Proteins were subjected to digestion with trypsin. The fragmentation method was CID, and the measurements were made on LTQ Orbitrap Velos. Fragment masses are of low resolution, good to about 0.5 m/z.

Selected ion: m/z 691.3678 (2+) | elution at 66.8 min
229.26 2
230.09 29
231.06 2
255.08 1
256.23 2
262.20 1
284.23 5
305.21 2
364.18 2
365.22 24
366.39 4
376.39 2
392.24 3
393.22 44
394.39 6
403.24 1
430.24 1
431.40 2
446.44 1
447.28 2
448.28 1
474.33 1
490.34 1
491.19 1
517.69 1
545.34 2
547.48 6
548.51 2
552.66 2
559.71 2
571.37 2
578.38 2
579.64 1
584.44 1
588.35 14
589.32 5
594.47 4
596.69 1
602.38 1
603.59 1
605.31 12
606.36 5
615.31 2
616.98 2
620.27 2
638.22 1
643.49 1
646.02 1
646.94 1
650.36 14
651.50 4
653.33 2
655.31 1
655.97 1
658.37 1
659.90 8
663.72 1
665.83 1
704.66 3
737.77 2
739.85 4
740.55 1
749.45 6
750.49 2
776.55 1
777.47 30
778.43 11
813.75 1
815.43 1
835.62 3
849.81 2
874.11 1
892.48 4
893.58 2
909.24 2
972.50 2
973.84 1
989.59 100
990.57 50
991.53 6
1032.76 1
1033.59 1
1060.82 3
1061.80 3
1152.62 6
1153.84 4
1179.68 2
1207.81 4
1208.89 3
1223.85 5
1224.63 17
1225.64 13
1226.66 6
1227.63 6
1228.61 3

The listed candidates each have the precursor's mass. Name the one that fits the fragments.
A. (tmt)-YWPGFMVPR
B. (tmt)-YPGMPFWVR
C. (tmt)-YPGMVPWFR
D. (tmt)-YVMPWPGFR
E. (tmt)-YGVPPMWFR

C.

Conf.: 99%
Peak labels: 365.22 (a1), 393.22 (b1), 394.39 (b1 isotope), 547.48 (b3), 548.51 (b3 isotope), 588.35 (y4-NH3), 589.32 (y4-NH3 isotope), 605.31 (y4), 606.36 (y4 isotope), 650.36 (a4), 749.45 (a5), 777.47 (b5), 778.43 (b5 isotope), 835.62 (y6), 892.48 (y7), 893.58 (y7 isotope), 989.59 (y8), 990.57 (y8 isotope), 1207.81 (b8), 1208.89 (b8 isotope)